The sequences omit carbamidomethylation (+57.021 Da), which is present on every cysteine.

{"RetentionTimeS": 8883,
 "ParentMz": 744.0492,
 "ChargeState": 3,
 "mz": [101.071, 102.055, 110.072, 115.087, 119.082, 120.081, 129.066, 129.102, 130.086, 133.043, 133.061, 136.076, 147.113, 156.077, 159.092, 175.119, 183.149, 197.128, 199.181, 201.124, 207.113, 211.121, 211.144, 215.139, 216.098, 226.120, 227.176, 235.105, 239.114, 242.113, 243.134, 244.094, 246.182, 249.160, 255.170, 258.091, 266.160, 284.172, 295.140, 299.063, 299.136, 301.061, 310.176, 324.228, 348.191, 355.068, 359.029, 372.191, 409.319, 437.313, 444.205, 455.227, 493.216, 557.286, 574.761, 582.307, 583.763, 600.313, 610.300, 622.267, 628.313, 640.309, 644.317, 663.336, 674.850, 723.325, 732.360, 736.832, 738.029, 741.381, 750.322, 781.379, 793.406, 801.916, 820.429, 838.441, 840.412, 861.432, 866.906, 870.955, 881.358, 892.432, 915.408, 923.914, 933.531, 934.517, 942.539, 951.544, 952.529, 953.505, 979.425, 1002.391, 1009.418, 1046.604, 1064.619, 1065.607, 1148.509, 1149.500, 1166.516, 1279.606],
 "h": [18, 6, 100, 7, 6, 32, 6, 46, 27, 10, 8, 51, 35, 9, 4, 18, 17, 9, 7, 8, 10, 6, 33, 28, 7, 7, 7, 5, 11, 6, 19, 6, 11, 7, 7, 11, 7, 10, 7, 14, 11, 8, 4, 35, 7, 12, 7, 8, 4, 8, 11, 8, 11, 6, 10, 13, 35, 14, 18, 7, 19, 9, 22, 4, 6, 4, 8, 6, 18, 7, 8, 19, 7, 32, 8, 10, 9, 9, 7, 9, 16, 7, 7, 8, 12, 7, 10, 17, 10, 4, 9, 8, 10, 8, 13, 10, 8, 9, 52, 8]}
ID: ELFTHPLILPCQHSICHK - 99%
Elemental formula: C100H156N28O26S2
Explained intensity: 65%
Bond coverage: 12 of 17
Protein: E3 ubiquitin-protein ligase TRIM36 (TRIM36, Q9NQ86)
Residues: 38-55
Order not fixed by the main ion series: E1-L2, F3-H5, P6-L7, P10-C11
Fragment matches:
* 147.113 = y1+
* 284.172 = y2+
* 444.205 = y3+
* 557.286 = y4+
* 644.317 = y5+
* 781.379 = y6+
* 455.227 = y7++
* 1166.516 = y9+
* 583.763 = y9++
* 1279.606 = y10+
* 640.309 = y10++
* 801.916 = y13++
* 663.336 = y16+++
* 243.134 = b2+
* 628.313 = b5+
* 838.441 = b7+
* 951.544 = b8+
* 1064.619 = b9+
* 129.102 = y1-H2O+
* 130.086 = y1-NH3+
* 266.160 = y2-H2O+
* 1148.509 = y9-H2O+
* 1149.500 = y9-NH3+
* 574.761 = y9-H2O++
* 793.406 = y13-NH3++
* 861.432 = y14-H2O++
* 372.191 = b3-H2O+
* 610.300 = b5-H2O+
* 820.429 = b7-H2O+
* 933.531 = b8-H2O+
* 1046.604 = b9-H2O+
* 102.055 = a1+
* 215.139 = a2+
* 600.313 = a5+
* 183.149 = internal PL-CO
* 199.181 = internal LI-CO
* 201.124 = internal SI
* 211.121 = internal TH-CO
* 211.144 = internal PL
* 227.176 = internal LI
* 239.114 = internal TH
* 258.091 = internal PC
* 324.228 = internal PLI
* 437.313 = internal PLIL
* 723.325 = internal PCQHSI
* 101.071 = immonium Q
* 110.072 = immonium H
* 120.081 = immonium F
* 133.043 = immonium C(cam)

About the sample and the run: The biological material was derived from Homo sapiens. Experimental condition: material: ejaculated spermatozoa. Enzymatic digestion was performed using trypsin. The fragmentation method was HCD.